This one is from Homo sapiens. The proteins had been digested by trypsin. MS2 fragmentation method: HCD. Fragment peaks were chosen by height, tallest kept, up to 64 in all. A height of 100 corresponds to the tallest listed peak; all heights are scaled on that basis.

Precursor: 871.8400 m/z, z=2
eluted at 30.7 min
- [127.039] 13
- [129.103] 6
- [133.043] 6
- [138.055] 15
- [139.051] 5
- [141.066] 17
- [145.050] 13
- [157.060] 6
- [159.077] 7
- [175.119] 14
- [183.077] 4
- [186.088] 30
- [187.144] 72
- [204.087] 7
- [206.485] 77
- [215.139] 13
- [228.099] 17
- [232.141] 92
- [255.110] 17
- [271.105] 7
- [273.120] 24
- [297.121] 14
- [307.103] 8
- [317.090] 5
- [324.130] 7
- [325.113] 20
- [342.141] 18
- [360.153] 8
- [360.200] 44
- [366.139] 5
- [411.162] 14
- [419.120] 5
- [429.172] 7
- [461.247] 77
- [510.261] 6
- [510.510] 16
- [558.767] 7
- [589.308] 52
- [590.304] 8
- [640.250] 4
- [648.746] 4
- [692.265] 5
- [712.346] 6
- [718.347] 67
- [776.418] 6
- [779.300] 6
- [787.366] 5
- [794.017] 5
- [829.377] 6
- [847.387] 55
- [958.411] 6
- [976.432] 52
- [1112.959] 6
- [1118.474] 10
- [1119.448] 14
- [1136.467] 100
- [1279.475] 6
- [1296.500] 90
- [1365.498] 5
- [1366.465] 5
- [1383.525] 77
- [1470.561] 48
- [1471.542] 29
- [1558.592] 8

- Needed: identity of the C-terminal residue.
  Arginine, i.e. R.

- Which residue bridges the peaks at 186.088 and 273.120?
  The step is 87.032; serine (S) has residue mass 87.032 and matches it.

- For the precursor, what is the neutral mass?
  1741.665 Da. Working: subtract the proton mass 1.00728 from the m/z, then multiply by 2.

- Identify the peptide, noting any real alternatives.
  * GGASSSC(cam)C(cam)EEEQTQGR	99%

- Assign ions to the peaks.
  133.043 [Imm-C(cam)], 141.066 [AS-H2O internal], 159.077 [AS internal], 175.119 [y1], 186.088 [b3], 232.141 [y2], 255.110 [b4-H2O], 273.120 [b4], 342.141 [b5-H2O], 360.153 [b5], 360.200 [y3], 429.172 [b6-H2O], 461.247 [y4], 589.308 [y5], 648.746 [y10++], 692.265 [y11++], 718.347 [y6], 779.300 [y13++], 829.377 [y7-H2O], 847.387 [y7], 958.411 [y8-H2O], 976.432 [y8], 1119.448 [y9-NH3], 1136.467 [y9], 1279.475 [y10-NH3], 1296.500 [y10], 1365.498 [y11-H2O], 1366.465 [b13-NH3], 1383.525 [y11], 1470.561 [y12]

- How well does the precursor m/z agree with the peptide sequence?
  The calculated value is m/z 871.8389, and the resulting error is +1.3 ppm.

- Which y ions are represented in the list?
  y1, y2, y3, y4, y5, y6, y7, y8, y9, y10, y11, y12 and y13.